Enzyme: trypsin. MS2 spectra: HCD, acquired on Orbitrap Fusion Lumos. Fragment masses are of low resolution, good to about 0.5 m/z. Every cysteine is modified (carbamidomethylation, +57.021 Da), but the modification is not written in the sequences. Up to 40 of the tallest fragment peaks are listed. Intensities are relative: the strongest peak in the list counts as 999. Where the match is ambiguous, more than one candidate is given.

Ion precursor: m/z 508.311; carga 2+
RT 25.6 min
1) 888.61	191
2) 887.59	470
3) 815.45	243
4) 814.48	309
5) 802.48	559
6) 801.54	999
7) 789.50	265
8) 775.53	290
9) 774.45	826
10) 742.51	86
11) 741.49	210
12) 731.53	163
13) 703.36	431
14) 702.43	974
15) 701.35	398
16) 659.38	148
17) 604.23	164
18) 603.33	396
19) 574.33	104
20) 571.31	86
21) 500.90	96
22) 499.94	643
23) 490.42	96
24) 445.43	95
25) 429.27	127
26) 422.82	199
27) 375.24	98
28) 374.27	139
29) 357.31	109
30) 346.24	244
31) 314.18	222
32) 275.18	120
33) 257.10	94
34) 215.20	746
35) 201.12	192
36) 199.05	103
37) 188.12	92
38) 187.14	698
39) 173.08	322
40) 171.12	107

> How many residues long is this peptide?
9 residues in total.

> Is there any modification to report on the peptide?
No, none.

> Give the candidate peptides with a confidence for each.
KLDTLVAQK
Match probability: 99%

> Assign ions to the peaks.
y7 (774.45) | y8 (887.59) | y7 isotope (775.53) | y3 (346.24) | b7 (741.49) | y8 isotope (888.61) | y6 (659.38) | y2 (275.18) | b3 (357.31) | y4 (445.43) | y2-H2O (257.10) | b7 isotope (742.51) | b5 (571.31)

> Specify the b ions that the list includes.
b3, b5 and b7.

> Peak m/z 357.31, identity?
The peak at m/z 357.31 belongs to b3, i.e. the first 3 residues (KLD), charge 1+.

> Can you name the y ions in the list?
y2, y3, y4, y6, y7 and y8.

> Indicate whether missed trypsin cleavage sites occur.
missed=1; after K1.